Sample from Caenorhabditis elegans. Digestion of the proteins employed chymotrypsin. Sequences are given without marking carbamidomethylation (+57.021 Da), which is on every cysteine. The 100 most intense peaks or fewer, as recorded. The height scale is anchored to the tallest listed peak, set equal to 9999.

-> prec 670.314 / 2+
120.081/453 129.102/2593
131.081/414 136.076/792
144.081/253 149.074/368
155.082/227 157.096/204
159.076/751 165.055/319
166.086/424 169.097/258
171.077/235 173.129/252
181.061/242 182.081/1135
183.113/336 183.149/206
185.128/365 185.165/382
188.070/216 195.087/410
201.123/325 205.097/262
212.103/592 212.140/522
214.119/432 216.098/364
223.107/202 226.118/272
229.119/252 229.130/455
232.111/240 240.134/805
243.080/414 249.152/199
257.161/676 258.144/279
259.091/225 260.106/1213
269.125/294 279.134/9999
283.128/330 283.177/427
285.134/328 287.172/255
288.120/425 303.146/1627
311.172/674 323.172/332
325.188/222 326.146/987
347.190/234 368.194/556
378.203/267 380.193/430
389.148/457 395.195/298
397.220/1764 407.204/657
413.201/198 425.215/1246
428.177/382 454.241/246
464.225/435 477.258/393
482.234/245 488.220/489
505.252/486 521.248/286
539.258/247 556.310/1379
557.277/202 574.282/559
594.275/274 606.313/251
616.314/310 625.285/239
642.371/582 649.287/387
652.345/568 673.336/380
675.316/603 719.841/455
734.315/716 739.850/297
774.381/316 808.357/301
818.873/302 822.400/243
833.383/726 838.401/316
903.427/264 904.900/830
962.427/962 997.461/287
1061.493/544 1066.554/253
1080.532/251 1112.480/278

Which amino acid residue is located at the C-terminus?
Y (tyrosine).

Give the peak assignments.
mz,ion
131.081,a_2
136.076,immonium Y
159.076,b_2
182.081,y_1
279.134,y_2
287.172,int TGK
288.120,b_3
378.203,y_3
389.148,int CVE
428.177,b_5-H2O
488.220,int CVEV
574.282,b_6
606.313,y_5
734.315,b_7
833.383,b_8
962.427,b_9
1061.493,b_10

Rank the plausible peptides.
SAETGKCVEVPY, near certain

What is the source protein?
Cholesterol 7-desaturase (daf-36, Q17938), residues 151 to 162.

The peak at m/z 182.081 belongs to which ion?
Assignment for m/z 182.081: y_1, i.e. the last residue (Y), charge 1+.

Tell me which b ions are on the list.
b2, b3, b6, b7, b8, b9 and b10.